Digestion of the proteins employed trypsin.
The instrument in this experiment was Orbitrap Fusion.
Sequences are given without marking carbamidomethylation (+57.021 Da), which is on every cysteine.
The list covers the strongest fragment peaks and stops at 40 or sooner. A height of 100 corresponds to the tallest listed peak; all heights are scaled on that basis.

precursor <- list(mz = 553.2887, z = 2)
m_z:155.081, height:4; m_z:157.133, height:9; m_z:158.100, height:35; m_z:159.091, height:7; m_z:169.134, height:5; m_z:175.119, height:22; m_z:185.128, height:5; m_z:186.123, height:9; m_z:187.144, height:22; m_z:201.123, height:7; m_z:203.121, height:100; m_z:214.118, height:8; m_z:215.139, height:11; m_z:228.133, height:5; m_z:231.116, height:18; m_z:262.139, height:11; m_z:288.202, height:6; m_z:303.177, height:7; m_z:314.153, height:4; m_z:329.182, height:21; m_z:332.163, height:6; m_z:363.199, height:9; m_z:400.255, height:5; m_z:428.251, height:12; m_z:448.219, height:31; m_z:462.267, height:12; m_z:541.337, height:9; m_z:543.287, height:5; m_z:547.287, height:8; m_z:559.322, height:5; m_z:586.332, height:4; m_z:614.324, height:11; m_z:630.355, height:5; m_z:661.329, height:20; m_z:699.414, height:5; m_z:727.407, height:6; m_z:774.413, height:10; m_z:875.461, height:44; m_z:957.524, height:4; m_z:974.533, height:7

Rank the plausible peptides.
MVTINVWDK 99%

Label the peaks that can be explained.
y_2 +DK 262.139 | y_3 +W 448.219 | y_4 +V 547.287 | y_5 +N 661.329 | y_6 +I 774.413 | y_7 +T 875.461 | y_8 +V 974.533 | b_2 +MV 231.116 | b_3 +T 332.163 | b_3-H2O 314.153 | a_2 203.121 | internal NV-CO 186.123 | internal TI-CO 187.144 | internal VT 201.123 | internal NV 214.118 | internal TI 215.139 | internal IN 228.133 | internal TIN 329.182 | internal VTIN 428.251 | immonium W 159.091

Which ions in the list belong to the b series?
b2 and b3.

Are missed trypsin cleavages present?
No missed sites.

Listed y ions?
y2, y3, y4, y5, y6, y7 and y8.

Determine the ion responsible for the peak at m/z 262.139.
Ion: y_2. m/z: 262.139. Corresponds to the last 2 residues (DK), charge 1+.